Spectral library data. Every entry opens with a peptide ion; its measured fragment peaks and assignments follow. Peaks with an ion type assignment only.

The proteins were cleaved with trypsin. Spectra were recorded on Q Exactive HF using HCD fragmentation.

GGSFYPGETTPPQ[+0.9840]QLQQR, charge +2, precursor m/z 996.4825
120.0812 31 imm(F)
136.0760 13 imm(Y)
155.0818 9 int. PG
175.1193 13 y_1
202.0825 10 b_3
284.1244 30 int. PGE
303.1779 8 y_2
321.1560 23 a_4
331.1403 28 b_4-H2O
349.1509 20 b_4
385.1721 14 int. PGET
431.2365 11 y_3
484.2196 31 a_5
486.2197 15 int. PGETT
494.2040 14 b_5-H2O
498.2676 24 int. QLQQ
512.2146 9 b_5
544.3206 9 y_4
672.3792 11 y_5
731.8680 9 y_13-H2O 2+
740.8737 41 y_13 2+
822.4050 11 y_14 2+
898.4742 17 y_7
978.5006 9 y_8-NH3
1096.5747 28 y_9
1197.6230 35 y_10
1383.6874 14 y_12
1480.7402 100 y_13
Posterior probability: 0.95